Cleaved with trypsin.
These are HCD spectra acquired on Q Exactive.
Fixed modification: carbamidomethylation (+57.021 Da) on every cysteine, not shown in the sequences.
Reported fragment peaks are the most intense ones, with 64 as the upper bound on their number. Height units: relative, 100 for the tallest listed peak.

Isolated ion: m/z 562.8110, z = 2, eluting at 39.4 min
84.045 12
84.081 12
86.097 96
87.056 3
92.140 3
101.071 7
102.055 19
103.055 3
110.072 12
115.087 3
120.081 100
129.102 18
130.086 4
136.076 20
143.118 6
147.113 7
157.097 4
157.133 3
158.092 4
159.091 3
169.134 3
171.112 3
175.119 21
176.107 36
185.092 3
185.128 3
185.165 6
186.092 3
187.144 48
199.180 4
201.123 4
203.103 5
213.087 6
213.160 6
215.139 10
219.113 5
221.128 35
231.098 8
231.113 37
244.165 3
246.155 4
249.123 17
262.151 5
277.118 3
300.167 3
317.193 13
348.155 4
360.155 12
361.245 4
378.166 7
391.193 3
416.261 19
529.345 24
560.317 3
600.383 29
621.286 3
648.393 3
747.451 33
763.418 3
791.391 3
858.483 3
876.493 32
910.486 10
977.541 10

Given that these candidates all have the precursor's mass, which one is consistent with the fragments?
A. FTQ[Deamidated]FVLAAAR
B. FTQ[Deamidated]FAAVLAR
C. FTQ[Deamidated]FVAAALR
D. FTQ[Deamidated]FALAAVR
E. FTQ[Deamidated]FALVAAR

Choice E, FTQ[Deamidated]FALVAAR. Matched b and y fragment ions: 9 for A, 9 for B, 7 for C, 9 for D and 11 for E.

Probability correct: 0.99
Identified fragments:
175.119	y1 +R
246.155	y2 +A
317.193	y3 +A
416.261	y4 +V
529.345	y5 +L
600.383	y6 +A
747.451	y7 +F
876.493	y8 +Q[Deamidated]
977.541	y9 +T
249.123	b2 +FT
378.166	b3 +Q[Deamidated]
158.092	y1-NH3
300.167	y3-NH3
231.113	b2-H2O
360.155	b3-H2O
791.391	b7-NH3
221.128	a2
143.118	internal VA-CO
157.133	internal AL-CO
171.112	internal VA
185.128	internal AL
185.165	internal LV-CO
203.103	internal TQ[Deamidated]-CO
213.087	internal TQ[Deamidated]-H2O
213.160	internal LV
219.113	internal FA
231.098	internal TQ[Deamidated]
277.118	internal Q[Deamidated]F
348.155	internal Q[Deamidated]FA
86.097	L/I immonium
120.081	F immonium